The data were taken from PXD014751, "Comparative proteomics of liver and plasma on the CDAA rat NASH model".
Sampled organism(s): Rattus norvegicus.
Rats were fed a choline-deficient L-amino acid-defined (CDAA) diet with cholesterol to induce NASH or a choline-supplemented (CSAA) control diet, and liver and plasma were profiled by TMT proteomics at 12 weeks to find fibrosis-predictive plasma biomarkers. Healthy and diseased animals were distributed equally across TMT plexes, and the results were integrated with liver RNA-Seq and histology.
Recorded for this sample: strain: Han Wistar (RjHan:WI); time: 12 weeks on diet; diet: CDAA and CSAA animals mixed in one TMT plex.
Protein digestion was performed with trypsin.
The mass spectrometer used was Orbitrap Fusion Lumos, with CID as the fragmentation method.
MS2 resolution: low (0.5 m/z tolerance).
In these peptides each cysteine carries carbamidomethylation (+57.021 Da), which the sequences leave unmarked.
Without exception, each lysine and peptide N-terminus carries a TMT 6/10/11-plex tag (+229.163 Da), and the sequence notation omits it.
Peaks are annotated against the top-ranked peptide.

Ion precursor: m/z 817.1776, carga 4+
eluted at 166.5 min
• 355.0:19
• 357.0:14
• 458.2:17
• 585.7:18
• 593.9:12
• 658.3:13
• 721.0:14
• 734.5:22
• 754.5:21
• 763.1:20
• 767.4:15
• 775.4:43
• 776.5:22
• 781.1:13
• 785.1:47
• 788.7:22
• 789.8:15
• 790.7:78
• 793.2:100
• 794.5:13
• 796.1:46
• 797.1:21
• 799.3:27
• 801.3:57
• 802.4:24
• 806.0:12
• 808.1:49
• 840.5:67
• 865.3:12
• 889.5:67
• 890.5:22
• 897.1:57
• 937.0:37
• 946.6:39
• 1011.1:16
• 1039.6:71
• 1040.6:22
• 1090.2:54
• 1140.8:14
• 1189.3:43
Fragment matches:
- 458.2: y4+
- 593.9: y11++
- 840.5: y16++
- 897.1: y17++
- 946.6: y18++
- 1011.1: y19++
- 1039.6: y20++
- 1090.2: y21++
- 1140.8: y22++
- 1189.3: y23++
- 793.2: y23+++
- 775.4: b5+
- 889.5: b6+
- 937.0: b25+++
- 734.5: y14-H2O++
- 658.3: b4-H2O+ or y12++
- 776.5: b5+ iso1
- 890.5: b6+ iso1
Call: TFPTVNPTTGEVIGHVAEGDRADVDLAVR [99%]
Error: -3.9 ppm; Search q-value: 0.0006; From protein: Aldehyde dehydrogenase X, mitochondrial (Aldh1b1, Q66HF8); Measured neutral mass: 3264.681 Da; Order not shown by the fragments: T1-V5, G14-E18, G19-D25, L26-R29